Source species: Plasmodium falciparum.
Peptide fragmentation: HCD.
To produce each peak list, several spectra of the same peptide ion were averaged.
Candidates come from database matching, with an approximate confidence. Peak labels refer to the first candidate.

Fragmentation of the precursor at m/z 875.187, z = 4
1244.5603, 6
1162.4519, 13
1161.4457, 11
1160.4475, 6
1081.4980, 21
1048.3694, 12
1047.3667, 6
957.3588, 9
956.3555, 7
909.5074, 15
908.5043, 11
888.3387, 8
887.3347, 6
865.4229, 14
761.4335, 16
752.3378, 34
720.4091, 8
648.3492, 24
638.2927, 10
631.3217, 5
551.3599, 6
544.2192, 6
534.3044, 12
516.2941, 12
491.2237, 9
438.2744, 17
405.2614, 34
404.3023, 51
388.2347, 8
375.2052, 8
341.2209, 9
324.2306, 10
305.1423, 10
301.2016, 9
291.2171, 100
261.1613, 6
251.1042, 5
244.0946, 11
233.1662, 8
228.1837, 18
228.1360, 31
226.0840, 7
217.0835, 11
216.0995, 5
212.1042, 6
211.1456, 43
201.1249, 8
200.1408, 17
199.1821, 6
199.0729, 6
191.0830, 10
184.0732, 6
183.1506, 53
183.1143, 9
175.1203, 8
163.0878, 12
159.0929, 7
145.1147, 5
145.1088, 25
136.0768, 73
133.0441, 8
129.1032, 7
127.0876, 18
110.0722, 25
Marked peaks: 133.0441 immonium C(cam) | 136.0768 immonium Y | 145.1088 cleaved tag | 159.0929 immonium W | 291.2171 y1 | 305.1423 b1 | 375.2052 int(FNI) | 404.3023 y2 | 491.2237 b2 | 516.2941 int(K(+144.10)QD) | 638.2927 b3 | 720.4091 y5 | 752.3378 b4 | 865.4229 b5 | 1081.4980 b7 | 1244.5603 b8
Top hit: (+144.10)-C(+57.02)WFNITDYLISESIK(+144.10)QDNDFSNDIK(+144.10)
Posterior probability: 90%
Mods: an iTRAQ 4-plex tag on the N-terminus, carbamidomethylation on C1, an iTRAQ 4-plex tag on K15 and an iTRAQ 4-plex tag on K25
Formula: C148[13C]9H237N36[15N]3O49S
Share of listed intensity explained: 40%
Bond coverage: 10 of 24
Order not fixed by the main ion series: T6-D7, L9-F20, S21-D23